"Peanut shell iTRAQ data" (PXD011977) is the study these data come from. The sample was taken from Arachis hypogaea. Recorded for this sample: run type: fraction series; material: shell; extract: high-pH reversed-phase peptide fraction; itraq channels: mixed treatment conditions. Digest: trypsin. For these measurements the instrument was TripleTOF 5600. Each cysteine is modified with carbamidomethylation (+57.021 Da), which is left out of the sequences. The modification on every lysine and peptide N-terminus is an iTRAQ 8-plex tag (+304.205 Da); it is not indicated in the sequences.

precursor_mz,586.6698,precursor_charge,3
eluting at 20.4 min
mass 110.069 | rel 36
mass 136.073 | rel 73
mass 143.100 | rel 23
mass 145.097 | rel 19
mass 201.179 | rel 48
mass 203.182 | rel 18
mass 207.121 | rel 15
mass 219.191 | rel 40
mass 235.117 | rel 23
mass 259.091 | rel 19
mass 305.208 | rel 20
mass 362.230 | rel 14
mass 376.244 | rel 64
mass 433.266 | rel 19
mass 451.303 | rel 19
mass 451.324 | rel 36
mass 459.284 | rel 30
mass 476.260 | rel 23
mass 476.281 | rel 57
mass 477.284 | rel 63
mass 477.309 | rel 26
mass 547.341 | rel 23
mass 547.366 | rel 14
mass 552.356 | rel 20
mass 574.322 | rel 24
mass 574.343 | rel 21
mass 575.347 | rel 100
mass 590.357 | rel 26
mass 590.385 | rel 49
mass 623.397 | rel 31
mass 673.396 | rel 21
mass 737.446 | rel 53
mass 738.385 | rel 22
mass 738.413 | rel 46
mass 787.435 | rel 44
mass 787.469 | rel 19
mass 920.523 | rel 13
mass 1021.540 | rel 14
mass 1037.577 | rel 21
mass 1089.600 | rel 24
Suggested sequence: ATIFPHNVGLGATR
Chance of being right: 90%
Modifications: only the fixed ones | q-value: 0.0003 | Residues whose order the peaks leave open: T2-I3, P5-H6, G9-R14
Peak labels: imm H 110.069, tag ion 305.208, b1 376.244, b2-H2O 459.284, b6-H2O++ 477.284, y6 574.322, b3 590.385, y7 673.396, b4 737.446, y8 787.435, y10 1021.540